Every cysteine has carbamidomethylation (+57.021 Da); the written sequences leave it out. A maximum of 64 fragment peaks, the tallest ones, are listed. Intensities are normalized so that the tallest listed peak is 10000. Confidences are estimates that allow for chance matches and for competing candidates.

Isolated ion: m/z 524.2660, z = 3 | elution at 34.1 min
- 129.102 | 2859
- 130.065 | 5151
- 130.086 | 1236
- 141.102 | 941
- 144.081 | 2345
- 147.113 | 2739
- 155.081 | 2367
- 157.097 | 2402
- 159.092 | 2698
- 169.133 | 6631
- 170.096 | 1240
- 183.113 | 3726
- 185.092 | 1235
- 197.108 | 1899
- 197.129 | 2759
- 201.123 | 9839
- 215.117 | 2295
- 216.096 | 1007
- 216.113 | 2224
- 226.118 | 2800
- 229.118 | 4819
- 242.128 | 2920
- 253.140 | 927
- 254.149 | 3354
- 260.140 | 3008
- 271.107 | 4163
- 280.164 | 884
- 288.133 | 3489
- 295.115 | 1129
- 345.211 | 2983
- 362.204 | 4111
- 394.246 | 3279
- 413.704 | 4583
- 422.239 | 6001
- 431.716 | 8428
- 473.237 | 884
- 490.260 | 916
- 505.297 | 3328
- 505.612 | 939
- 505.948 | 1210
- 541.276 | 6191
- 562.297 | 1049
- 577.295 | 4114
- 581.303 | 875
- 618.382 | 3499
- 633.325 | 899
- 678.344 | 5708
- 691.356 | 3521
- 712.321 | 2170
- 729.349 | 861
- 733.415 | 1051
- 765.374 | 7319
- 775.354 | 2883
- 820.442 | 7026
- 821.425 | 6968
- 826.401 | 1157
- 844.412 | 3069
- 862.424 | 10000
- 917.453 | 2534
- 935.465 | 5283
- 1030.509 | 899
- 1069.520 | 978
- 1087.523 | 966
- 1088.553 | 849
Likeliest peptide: WTPVGPAPSTSQSQK, 99%
PTMs: none; Elemental formula: C69H107N19O23; Calculated mass: 1569.7787 Da; Precursor error: -1.6 ppm; Backbone bonds with an ion: 10 of 14; From protein: AF4/FMR2 family member 4 (AFF4, Q9UHB7); Organism: Homo sapiens; Residues whose order the peaks leave open: W1-T2, P3-V4, P6-A7, S13-Q14
Ions assigned: 129.10: y1-H2O, 130.09: y1-NH3, 147.11: y1, 159.09: immonium W, 226.12: internal GPA, 254.15: internal PVG, 260.14: a2, 288.13: b2, 362.20: y3, 422.24: internal PVGPA, 431.72: y8^2, 473.24: y4-NH3, 490.26: y4, 541.28: b5, 577.30: y5, 633.33: y13-H2O^2, 678.34: y6, 691.36: b7-H2O, 765.37: y7, 844.41: y8-H2O, 862.42: y8, 1030.51: y10, 1069.52: y11-H2O, 1087.52: y11

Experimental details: Organism(s): Homo sapiens. Enzyme used for proteolysis: trypsin. Fragmentation by HCD.